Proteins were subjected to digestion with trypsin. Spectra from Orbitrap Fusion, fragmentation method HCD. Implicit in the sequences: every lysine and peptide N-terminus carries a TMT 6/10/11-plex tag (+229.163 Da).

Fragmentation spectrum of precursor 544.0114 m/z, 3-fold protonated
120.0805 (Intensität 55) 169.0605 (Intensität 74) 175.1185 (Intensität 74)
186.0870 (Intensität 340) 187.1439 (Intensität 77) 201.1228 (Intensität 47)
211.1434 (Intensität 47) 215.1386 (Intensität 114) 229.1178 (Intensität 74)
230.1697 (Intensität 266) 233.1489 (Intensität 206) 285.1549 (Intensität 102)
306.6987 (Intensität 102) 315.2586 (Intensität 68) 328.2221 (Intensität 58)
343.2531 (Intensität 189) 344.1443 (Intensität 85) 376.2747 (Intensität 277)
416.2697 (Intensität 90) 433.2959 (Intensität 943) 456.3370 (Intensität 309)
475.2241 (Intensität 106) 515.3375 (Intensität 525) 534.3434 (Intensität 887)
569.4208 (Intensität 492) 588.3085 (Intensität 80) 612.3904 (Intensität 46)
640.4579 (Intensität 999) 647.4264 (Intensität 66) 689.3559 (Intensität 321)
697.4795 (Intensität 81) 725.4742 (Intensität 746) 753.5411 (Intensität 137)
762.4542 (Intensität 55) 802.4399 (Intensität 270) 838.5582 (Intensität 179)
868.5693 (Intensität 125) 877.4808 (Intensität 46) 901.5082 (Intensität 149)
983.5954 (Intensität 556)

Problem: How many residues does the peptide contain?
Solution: Length: 11 residues.

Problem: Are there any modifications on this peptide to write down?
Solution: No modification to report.

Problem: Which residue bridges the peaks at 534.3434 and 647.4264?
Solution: A residue mass of 113.0841, that of leucine or isoleucine (L/I), matches the observed gap of 113.0830.

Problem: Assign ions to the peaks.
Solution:
187.1439 int(LT-CO)
201.1228 int(ID-CO)
215.1386 int(LT)
229.1178 int(ID)
230.1697 tag ion
315.2586 a1
343.2531 b1
344.1443 int(IDD)
376.2747 y1
416.2697 y2-NH3
433.2959 y2
456.3370 b2
534.3434 y3
569.4208 b3
640.4579 b4
647.4264 y4
753.5411 b5
762.4542 y5
868.5693 b6
877.4808 y6
983.5954 b7

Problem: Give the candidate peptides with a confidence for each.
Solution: ILLAIDDLTGK
Conf.: confident
Not ruled out: none

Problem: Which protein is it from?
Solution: AT31531p (Liprin-beta, Q9VU88), residues 416 to 426.

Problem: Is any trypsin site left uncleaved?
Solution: No missed sites.